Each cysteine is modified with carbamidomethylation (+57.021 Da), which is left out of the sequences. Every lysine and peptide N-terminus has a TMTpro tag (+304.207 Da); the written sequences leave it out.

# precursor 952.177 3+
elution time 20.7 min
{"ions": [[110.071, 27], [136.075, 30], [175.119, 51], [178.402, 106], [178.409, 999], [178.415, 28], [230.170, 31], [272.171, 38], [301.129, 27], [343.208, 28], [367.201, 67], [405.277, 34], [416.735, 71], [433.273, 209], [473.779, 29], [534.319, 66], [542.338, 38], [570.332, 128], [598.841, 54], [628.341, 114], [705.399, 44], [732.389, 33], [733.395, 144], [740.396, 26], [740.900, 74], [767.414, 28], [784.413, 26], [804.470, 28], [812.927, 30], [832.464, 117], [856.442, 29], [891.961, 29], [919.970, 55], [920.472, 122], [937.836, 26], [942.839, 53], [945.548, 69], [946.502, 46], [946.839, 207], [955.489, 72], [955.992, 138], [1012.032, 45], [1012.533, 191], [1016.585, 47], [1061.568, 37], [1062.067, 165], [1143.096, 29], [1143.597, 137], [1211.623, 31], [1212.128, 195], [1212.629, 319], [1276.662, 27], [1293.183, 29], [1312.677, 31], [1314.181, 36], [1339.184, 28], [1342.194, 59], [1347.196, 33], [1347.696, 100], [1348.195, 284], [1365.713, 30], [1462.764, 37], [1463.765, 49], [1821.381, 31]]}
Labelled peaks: y1 (175.119); y2 (272.171); y3 (343.208); y6 (628.341); y10^2 (534.319); y11^2 (598.841); y14^2 (740.396); y19^2 (919.970); y20^2 (955.489); y21^2 (1012.032); y22^2 (1061.568); y23^2 (1143.096); y24^2 (1211.623); b1 (433.273); b2 (570.332); b3 (733.395); b3^2 (367.201); b4 (832.464); b4^2 (416.735); b5 (945.548); b6 (1016.585); y7-NH3 (767.414); y13-NH3 (1365.713); y14-NH3 (1462.764); a1 (405.277); a2 (542.338); a3 (705.399); a4 (804.470); parent-NH3^3 (946.502); immonium H (110.071); immonium Y (136.075); y20^2+i (955.992); y14-NH3+i (1463.765)
Likeliest peptide: QHYVLAGASGSPGEEVAIRPSTAPR - 99%
Modifications: only the fixed ones
Elemental formula: C118[13C]7H201N35[15N]2O39
Bonds covered: 13 of 24
Taxon: Homo sapiens

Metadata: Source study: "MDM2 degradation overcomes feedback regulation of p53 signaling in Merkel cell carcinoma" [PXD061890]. Origin (species): Homo sapiens. Digestion: trypsin. Peptides were fragmented with HCD and the spectra were recorded on Orbitrap Fusion Lumos.